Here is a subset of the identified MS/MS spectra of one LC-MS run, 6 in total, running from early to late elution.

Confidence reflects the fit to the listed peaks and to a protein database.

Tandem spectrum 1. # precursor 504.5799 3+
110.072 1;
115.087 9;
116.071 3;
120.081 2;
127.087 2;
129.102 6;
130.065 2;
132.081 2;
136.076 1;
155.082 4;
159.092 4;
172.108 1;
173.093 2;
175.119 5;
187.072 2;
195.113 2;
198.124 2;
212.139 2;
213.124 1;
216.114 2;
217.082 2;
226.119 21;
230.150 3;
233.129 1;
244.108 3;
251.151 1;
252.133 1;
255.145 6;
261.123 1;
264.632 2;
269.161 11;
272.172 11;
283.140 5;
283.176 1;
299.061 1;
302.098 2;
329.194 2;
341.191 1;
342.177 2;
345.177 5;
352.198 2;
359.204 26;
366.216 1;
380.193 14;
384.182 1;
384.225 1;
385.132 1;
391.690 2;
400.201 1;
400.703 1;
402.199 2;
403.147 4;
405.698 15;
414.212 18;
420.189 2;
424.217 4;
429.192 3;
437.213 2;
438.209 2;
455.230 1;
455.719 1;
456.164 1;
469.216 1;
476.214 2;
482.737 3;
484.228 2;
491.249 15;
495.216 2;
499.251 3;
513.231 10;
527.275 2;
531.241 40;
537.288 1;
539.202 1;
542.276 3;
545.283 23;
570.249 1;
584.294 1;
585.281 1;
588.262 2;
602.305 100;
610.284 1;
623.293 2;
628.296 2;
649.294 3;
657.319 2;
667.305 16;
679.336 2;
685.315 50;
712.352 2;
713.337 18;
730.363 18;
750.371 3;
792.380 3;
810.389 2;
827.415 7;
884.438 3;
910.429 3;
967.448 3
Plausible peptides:
1. KTDGEPGPQGWSPR (0.99)
Modifications: none; Monoisotopic mass: 1510.7165 Da; Precursor mass error: +0.9 ppm
Peak identities: 602.305: y5, 685.315: b7, 531.241: b5, 359.204: y3, 545.283: y4, 226.119: int(PQ), 730.363: y6, 713.337: y6-NH3, 414.212: y7^2+, 667.305: b7-H2O, 405.698: y7-NH3^2+, 491.249: y9^2+, 380.193: int(PGPQ), 272.172: y2, 513.231: b5-H2O, 827.415: y7, 255.145: y2-NH3, 175.119: y1, 345.177: b3, 283.140: int(GPQ), 155.082: int(PG), 159.092: imm(W), 403.147: int(TDGE), 967.448: b10, 884.438: y8, 230.150: b2, 244.108: int(GW), 910.429: b9, 482.737: y9-NH3^2+, 657.319: a7, 391.690: b8^2+, 216.114: int(GW-CO), 437.213: int(PGPQG), 187.072: int(GE), 342.177: y3-NH3, 198.124: int(PQ-CO), 264.632: y4-NH3^2+, 402.199: b4, 212.139: b2-H2O, 623.293: int(PGPQGW), 628.296: b6, 810.389: y7-NH3, 484.228: b10^2+, 173.093: b3^2+, 217.082: int(TD), 127.087: int(PG-CO), 527.275: y4-H2O, 712.352: y6-H2O, 302.098: int(DGE), 610.284: b6-H2O, 585.281: y5-NH3, 213.124: b2-NH3, 584.294: y5-H2O, 455.719: b9^2+, 252.133: int(PGP), 341.191: y3-H2O

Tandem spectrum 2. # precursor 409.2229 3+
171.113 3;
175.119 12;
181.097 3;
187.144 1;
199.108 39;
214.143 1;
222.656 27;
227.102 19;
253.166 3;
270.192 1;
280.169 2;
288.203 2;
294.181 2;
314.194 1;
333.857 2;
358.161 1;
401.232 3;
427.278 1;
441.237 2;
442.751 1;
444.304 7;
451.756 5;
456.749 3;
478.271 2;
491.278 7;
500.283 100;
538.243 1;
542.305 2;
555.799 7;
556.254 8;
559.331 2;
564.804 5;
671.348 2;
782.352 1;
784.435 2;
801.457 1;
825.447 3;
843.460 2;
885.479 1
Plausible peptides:
1. PEPTLEDIRR (0.99)
Modifications: none; Monoisotopic mass: 1224.6463 Da; Precursor mass error: +0.5 ppm
Peak identities: 500.283: y8^2+, 199.108: a2, 222.656: y3^2+, 227.102: b2, 175.119: y1, 491.278: y8-H2O^2+, 555.799: y9-H2O^2+, 444.304: y3, 451.756: y7^2+, 564.804: y9^2+, 401.232: y6^2+, 559.331: y4, 280.169: y4^2+, 784.435: y6-NH3, 671.348: y5-NH3, 441.237: int(EPTL), 333.857: y8^3+, 542.305: y4-NH3, 427.278: y3-NH3, 442.751: y7-H2O^2+, 270.192: int(IR), 885.479: y7-NH3, 358.161: int(LED), 801.457: y6, 782.352: b7, 214.143: y3-NH3^2+, 314.194: y2-NH3

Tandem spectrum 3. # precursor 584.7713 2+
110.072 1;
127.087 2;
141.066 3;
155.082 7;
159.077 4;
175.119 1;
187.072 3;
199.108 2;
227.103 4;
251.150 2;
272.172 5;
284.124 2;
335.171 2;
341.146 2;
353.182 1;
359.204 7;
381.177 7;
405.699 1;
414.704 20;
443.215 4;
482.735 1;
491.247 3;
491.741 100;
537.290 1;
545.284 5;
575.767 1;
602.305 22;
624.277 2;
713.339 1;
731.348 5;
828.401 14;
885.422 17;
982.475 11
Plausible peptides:
1. GEPGPQ[+0.9840]GWSPR (0.99)
Modifications: deamidation on Q6; Monoisotopic mass: 1167.5309 Da; Precursor mass error: -2.4 ppm
Peak identities: 491.741: y9^2+, 602.305: y5, 414.704: y7^2+, 885.422: y8, 828.401: y7, 982.475: y9, 359.204: y3, 155.082: int(PG), 381.177: int(EPGP), 731.348: y6, 272.172: y2, 545.284: y4, 227.103: int(EP), 443.215: y8^2+, 159.077: a2, 187.072: b2, 284.124: b3, 341.146: b4, 127.087: int(PG-CO), 624.277: int(PGPQ[+0.9840]GW), 199.108: int(EP-CO), 175.119: y1, 405.699: y7-H2O^2+, 713.339: y6-H2O, 482.735: y9-H2O^2+, 575.767: parent-H2O^2+

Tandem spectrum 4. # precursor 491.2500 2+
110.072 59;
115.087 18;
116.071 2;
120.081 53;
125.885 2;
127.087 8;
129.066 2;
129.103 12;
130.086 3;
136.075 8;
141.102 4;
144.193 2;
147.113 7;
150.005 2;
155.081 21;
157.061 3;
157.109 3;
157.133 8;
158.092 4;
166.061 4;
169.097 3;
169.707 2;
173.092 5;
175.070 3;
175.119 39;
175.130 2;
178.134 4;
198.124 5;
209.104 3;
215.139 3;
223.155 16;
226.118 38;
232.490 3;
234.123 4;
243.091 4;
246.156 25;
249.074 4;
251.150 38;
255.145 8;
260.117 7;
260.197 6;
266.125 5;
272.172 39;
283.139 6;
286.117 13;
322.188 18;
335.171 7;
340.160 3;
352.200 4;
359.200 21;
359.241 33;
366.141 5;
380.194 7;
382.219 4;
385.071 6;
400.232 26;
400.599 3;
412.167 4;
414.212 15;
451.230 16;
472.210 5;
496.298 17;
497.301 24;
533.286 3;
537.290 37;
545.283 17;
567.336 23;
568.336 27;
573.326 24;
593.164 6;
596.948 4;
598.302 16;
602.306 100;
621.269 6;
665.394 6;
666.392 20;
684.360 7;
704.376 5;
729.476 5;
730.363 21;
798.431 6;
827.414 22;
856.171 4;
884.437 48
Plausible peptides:
1. PGPQGWSPR (0.99)
Modifications: none; Monoisotopic mass: 980.4828 Da; Precursor mass error: +2.7 ppm
Peak identities: 602.306: y5, 884.437: y8, 175.119: y1, 272.172: y2, 827.414: y7, 155.081: b2, 730.363: y6, 359.200: y3, 545.283: y4, 414.212: y7^2+, 127.087: a2, 255.145: y2-NH3, 380.194: b4, 283.139: int(GPQ), 158.092: y1-NH3, 234.123: b3-H2O, 352.200: a4, 157.109: y1-H2O, 340.160: int(GPQG)

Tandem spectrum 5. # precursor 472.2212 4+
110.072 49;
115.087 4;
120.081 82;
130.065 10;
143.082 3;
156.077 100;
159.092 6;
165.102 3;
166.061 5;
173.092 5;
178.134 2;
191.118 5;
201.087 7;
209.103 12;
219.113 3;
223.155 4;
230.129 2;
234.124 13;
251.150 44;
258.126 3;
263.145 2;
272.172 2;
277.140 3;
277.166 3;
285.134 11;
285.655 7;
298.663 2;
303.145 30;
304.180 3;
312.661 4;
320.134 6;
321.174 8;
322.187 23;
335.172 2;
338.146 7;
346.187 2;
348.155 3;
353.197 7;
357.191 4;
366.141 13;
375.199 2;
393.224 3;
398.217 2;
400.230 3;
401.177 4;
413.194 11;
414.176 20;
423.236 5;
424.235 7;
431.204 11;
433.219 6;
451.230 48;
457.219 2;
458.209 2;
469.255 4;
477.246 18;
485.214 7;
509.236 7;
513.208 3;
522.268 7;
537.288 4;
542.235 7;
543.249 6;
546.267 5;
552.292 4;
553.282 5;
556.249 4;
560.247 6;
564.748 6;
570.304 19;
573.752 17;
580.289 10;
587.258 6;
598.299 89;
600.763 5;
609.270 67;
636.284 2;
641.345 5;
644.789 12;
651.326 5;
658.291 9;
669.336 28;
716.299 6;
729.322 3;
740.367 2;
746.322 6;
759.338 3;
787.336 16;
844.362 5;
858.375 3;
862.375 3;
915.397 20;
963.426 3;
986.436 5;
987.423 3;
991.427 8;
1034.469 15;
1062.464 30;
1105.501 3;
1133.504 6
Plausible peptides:
1. LHAEFAAERDWEQFH (0.99)
Modifications: none; Monoisotopic mass: 1884.8543 Da; Precursor mass error: +0.7 ppm
Peak identities: 156.077: y1, 598.299: b5, 120.081: imm(F), 609.270: y9^2+, 110.072: imm(H), 451.230: b4, 251.150: b2, 303.145: y2, 669.336: b6, 322.187: b3, 414.176: y3-NH3, 570.304: a5, 573.752: y8^2+, 644.789: y10^2+, 209.103: int(HA), 431.204: y3, 413.194: y3-H2O, 285.134: y2-H2O, 580.289: b5-H2O, 542.235: y4-H2O, 485.214: int(HAEF), 509.236: y7^2+, 338.146: int(HAE), 201.087: int(AE), 433.219: b4-H2O, 560.247: y4, 564.748: y8-H2O^2+, 159.092: imm(W), 746.322: y5, 320.134: int(HAE-H2O), 587.258: int(ERDW), 600.763: y9-NH3^2+, 423.236: a4, 651.326: b6-H2O, 641.345: a6, 173.092: int(AE-CO), 191.118: int(FA-CO), 223.155: a2, 115.087: int(AA-CO), 357.191: int(AER), 401.177: int(ERD), 304.180: b3-H2O, 219.113: int(FA), 348.155: int(AEF), 143.082: int(AA), 335.172: b6^2+, 740.367: b7

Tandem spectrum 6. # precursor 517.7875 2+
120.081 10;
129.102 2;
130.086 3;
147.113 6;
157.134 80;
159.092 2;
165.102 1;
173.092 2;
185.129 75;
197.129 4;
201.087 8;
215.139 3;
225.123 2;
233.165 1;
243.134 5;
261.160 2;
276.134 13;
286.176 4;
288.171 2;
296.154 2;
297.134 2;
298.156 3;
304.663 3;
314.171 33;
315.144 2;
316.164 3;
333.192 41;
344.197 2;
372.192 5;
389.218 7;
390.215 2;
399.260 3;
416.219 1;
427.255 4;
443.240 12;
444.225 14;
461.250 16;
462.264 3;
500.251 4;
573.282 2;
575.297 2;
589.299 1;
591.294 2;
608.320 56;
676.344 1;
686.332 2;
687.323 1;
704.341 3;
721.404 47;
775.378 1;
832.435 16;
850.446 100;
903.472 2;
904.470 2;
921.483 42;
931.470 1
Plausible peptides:
1. LAELFQWK (0.99)
Modifications: none; Monoisotopic mass: 1033.5597 Da; Precursor mass error: +0.8 ppm
Peak identities: 850.446: y6, 157.134: a2, 185.129: b2, 608.320: y4, 721.404: y5, 921.483: y7, 333.192: y2, 314.171: b3, 832.435: y6-H2O, 461.250: y3, 444.225: y3-NH3, 276.134: int(FQ), 443.240: y3-H2O, 120.081: imm(F), 201.087: int(AE), 389.218: int(LFQ), 147.113: y1, 243.134: int(EL), 427.255: b4, 286.176: a3, 215.139: int(EL-CO), 399.260: a4, 130.086: y1-NH3, 304.663: y4^2+, 316.164: y2-NH3, 173.092: int(AE-CO), 129.102: y1-H2O, 575.297: int(LFQW), 225.123: int(EL-H2O), 261.160: int(LF), 159.092: imm(W), 904.470: y7-H2O isotope, 591.294: y4-NH3, 903.472: y7-H2O, 315.144: int(QW), 233.165: int(LF-CO)

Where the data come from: Species of origin: Homo sapiens. Fragmentation method: HCD.